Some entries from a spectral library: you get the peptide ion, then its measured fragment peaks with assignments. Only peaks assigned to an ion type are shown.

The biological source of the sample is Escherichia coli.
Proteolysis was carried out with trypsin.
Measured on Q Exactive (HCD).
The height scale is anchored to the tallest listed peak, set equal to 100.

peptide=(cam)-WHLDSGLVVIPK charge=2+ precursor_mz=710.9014
101.107 3 K immonium
110.071 12 H immonium
129.102 29 y1-H2O
130.086 11 y1-NH3
147.113 26 y1
183.149 5 int(IP-CO)
211.144 2 int(IP)
216.113 34 a1
223.155 4 int(HL-CO)
226.155 21 y2-H2O
244.165 100 y2
251.150 4 int(HL)
258.145 3 int(SGL)
353.172 5 a2
357.211 5 int(SGLV)
357.249 8 y3
366.177 2 int(HLD)
373.169 4 int(LDSG)
381.166 28 b2
494.251 7 b3
589.350 4 y11++
609.273 6 b4
696.307 3 b5
735.320 6 b6-H2O
753.330 13 b6
838.419 9 a7
866.413 30 b7
927.549 3 y9
937.482 3 a8
965.482 29 b8
1040.639 4 y10
1064.553 12 b9
P(correct): 0.90